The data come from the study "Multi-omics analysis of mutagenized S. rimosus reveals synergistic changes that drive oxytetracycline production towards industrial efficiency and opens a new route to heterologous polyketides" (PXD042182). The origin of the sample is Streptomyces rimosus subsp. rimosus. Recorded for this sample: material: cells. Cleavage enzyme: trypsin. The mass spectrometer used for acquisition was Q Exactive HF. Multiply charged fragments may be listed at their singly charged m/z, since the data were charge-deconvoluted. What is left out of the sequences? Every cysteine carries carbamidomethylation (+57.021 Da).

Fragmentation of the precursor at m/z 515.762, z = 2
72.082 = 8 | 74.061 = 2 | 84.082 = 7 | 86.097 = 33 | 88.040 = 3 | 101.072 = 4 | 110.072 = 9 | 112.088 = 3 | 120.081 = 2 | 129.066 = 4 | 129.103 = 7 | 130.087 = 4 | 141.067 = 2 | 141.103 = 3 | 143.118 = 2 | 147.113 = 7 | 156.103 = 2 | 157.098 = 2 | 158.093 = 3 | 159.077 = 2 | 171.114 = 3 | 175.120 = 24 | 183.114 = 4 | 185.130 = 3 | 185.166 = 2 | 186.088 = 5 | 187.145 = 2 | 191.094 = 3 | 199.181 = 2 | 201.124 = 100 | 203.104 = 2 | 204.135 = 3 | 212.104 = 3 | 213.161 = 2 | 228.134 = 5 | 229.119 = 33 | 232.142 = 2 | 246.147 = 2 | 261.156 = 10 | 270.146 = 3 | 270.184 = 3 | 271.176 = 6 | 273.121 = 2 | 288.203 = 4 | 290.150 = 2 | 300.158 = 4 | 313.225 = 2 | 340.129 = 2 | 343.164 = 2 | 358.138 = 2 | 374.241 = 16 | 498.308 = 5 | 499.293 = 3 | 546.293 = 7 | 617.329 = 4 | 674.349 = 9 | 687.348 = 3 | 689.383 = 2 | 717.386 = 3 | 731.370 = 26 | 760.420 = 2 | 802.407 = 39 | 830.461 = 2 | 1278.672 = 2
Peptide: DIAGGAGDLGGK (prob. 99%)
Chemical formula: C42H71N13O17 | Explained intensity: 72% | Bond coverage: 9 of 11 | Source protein: Peptidase M48 domain-containing protein (SRIMR7_27210, A0ABY3Z8P2) | Protein positions: 323-334 | Measured neutral mass: 1029.509 Da
Fragment ions:
84.08 → Imm-K-NH3
86.10 → Imm-L/I
88.04 → a1
101.07 → int. AG-CO
129.07 → int. AG
129.10 → y1-H2O
130.09 → y1-NH3
143.12 → int. LG-CO
147.11 → y1
171.11 → int. LG
185.13 → int. IA
186.09 → int. AGG
201.12 → a2
204.14 → y2
228.13 → int. LGG
229.12 → b2
261.16 → y3
300.16 → b3
343.16 → int. GDLG
374.24 → y4
546.29 → y6
617.33 → y7
674.35 → y8
731.37 → y9
802.41 → y10